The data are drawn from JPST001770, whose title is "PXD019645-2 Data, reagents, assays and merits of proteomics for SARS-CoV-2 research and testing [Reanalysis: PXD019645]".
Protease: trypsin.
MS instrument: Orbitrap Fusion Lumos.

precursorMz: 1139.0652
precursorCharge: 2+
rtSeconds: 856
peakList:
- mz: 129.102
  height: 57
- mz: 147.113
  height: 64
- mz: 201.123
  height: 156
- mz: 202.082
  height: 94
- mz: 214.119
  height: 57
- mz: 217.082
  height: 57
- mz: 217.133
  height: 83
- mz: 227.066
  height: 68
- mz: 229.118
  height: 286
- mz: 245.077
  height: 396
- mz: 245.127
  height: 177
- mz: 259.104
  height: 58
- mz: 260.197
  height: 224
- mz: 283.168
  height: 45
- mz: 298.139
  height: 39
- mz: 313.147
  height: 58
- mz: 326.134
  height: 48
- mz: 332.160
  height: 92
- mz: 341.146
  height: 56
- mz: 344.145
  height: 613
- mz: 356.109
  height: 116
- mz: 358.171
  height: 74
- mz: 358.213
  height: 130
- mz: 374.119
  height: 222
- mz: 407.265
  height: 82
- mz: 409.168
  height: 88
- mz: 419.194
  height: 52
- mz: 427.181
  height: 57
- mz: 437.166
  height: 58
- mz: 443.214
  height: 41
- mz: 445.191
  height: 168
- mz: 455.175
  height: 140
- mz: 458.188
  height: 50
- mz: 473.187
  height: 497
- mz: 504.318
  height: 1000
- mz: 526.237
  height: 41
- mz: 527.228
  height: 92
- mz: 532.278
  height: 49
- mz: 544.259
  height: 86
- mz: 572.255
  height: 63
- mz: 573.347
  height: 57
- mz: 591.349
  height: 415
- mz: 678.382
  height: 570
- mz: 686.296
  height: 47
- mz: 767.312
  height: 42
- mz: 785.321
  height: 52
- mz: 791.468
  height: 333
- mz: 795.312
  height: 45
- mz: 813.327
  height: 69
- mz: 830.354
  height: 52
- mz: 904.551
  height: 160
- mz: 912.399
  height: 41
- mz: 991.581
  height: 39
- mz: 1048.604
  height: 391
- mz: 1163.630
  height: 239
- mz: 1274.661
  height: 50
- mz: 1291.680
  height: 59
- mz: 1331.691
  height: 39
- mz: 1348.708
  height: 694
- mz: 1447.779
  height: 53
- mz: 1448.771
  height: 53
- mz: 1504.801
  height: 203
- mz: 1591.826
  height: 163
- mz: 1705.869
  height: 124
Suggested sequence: VEDEVNSGVGQDGSLLSSPFLK
Probability: 0.99
Not ruled out: -
Chemical formula: C98H157N25O37 | Matched intensity: 92% | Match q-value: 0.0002 | Neutral mass: 2276.116 Da
Peaks accounted for: {"129.102": "y1-18", "147.113": "y1", "201.123": "a2", "202.082": "int. NS", "214.119": "int. VN", "217.082": "int. ED-28", "217.133": "int. PF-28", "227.066": "int. ED-18", "229.118": "b2", "245.077": "int. ED", "245.127": "int. PF", "259.104": "int. NSG", "260.197": "y2", "326.134": "b3-18", "332.160": "int. SPF", "344.145": "b3", "356.109": "int. EDE-18", "358.171": "int. VNSG", "358.213": "int. PFL", "374.119": "int. EDE", "407.265": "y3", "419.194": "int. SSPF", "445.191": "a4", "455.175": "b4-18", "458.188": "int. DEVN", "473.187": "b4", "504.318": "y4", "544.259": "a5", "572.255": "b5", "591.349": "y5", "678.382": "y6", "686.296": "b6", "791.468": "y7", "813.327": "b8-17", "830.354": "b8", "904.551": "y8", "912.399": "b9-17", "991.581": "y9", "1048.604": "y10", "1163.630": "y11", "1274.661": "y12-17", "1291.680": "y12", "1331.691": "y13-17", "1348.708": "y13", "1447.779": "y14", "1448.771": "y14 iso1", "1504.801": "y15", "1591.826": "y16", "1705.869": "y17"}